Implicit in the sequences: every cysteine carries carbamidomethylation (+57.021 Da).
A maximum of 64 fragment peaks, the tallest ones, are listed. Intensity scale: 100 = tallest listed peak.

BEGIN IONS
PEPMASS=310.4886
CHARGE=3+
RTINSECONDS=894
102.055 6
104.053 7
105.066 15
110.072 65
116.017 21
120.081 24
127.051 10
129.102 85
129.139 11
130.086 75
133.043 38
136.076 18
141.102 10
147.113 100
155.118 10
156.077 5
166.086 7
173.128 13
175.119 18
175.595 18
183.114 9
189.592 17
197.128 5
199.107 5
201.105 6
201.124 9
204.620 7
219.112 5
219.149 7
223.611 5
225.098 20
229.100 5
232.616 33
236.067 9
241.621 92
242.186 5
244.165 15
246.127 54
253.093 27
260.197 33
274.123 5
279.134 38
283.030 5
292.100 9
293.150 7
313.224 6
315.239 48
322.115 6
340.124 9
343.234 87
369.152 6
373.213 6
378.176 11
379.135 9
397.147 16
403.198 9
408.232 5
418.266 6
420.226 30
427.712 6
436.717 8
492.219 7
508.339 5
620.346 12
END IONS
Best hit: GDHSLCLK [99%]
Modified residues: only the fixed ones
Precursor error: +0.3 ppm
Intensity explained: 41%
Bond coverage: 6 of 7
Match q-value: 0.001
Neutral mass: 928.444 Da
Stretches of unproven order: D2-H3
Peaks accounted for: 110.072 = immonium H | 129.102 = y1-H2O | 130.086 = y1-NH3 | 133.043 = immonium C(cam) | 147.113 = y1 | 242.186 = y2-H2O | 260.197 = y2 | 292.100 = b3-H2O | 322.115 = DHS-H2O internal | 340.124 = DHS internal | 369.152 = a4 | 379.135 = b4-H2O | 397.147 = b4 | 403.198 = y3-NH3 | 420.226 = y3 | 427.712 = y7-H2O++ | 436.717 = y7++ | 492.219 = b5-H2O | 620.346 = y5

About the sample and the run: For digestion, trypsin was used. Instrument and fragmentation method: Q Exactive HF, HCD.